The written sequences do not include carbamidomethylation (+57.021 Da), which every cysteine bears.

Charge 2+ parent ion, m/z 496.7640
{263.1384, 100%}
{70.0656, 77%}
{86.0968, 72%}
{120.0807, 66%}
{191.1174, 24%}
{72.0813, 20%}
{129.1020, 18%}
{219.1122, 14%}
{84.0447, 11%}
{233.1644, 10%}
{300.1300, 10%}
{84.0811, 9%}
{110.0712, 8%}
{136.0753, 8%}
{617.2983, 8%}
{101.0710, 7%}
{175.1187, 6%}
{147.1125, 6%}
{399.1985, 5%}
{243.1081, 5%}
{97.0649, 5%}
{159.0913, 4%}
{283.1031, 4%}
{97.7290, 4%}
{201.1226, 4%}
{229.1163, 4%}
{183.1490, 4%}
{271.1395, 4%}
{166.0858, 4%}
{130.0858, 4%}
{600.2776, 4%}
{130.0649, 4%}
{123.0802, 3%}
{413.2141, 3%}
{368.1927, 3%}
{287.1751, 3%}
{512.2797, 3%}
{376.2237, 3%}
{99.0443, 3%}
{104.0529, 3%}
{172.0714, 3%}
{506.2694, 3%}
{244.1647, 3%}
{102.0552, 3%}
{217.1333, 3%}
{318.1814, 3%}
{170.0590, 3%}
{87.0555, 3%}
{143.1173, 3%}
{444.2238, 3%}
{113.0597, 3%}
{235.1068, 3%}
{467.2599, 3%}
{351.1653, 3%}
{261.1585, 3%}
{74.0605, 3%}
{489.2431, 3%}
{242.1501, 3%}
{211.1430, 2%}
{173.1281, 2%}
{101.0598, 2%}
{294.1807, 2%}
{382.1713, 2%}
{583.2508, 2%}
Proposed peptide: AFVGNQLPF
ID confidence: 98%
Modifications: none
Elemental formula: C48H69N11O12
Calculated mass: 991.5127 Da
Observed mass: 991.513 Da
Peptide ends: one end was not made by the enzyme
Order not shown by the fragments: A1-F2, G4-N5
Labelled peaks: y1 +F 166.09, y2 +P 263.14, y3 +L 376.22, b2 +AF 219.11, b3 +V 318.18, b5 +GN 489.24, b6 +Q 617.30, b6-NH3 600.28, a2 191.12, GN internal 172.07, LP-CO internal 183.15, LP internal 211.14, QL internal 242.15, NQ internal 243.11, VGN internal 271.14, GNQ internal 300.13, VGNQ internal 399.20, GNQL internal 413.21, imm P 70.07, imm V 72.08, imm Q-NH3 84.04, imm L/I 86.10, imm N 87.06, imm Q 101.07, imm F 120.08

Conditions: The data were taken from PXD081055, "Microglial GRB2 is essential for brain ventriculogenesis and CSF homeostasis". Organism of origin: Mus musculus. Sample conditions: material: whole brain; genotype: microglia-specific Grb2 knockout (Cx3cr1-Cre Grb2 fl/fl); health: hydrocephalus. Enzyme used for proteolysis: trypsin. Peptides were fragmented with HCD and the spectra were recorded on Q Exactive Plus.